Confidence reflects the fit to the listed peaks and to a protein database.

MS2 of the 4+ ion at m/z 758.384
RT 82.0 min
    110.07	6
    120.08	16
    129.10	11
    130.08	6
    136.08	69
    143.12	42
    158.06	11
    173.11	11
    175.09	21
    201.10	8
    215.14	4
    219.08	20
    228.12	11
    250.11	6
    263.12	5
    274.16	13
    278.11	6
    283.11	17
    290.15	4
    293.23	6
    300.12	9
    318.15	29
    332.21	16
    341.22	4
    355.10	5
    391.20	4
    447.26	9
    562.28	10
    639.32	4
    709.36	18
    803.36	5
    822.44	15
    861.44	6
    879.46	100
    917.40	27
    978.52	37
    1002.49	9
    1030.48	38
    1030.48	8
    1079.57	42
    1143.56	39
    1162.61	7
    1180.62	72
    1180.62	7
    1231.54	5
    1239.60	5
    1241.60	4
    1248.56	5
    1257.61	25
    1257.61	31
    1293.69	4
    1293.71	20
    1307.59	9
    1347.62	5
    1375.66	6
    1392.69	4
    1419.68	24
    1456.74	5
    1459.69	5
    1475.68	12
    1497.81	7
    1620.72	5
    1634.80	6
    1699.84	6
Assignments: y4 = 447.26; y5 = 562.28; y6 = 709.36; y7 = 822.44; y8 = 879.46; y9 = 978.52; y10 = 1079.57; y11 = 1180.62; y12 = 1293.71; b2 = 318.15; b11 = 1347.62; y1-H2O = 129.10; y8-H2O = 861.44; y11-H2O = 1162.61; a2 = 290.15; internal-LT = 215.14; internal-NY = 278.11; internal-ILN = 341.22; internal-LNY = 391.20; Imm-H = 110.07; Imm-F = 120.08; Imm-Y = 136.08
Match: VW[+31.9898]LSFTHDTDILNYLTTVGLFDDGKK
Assignment confidence: 0.40

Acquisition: Digestion was done with trypsin.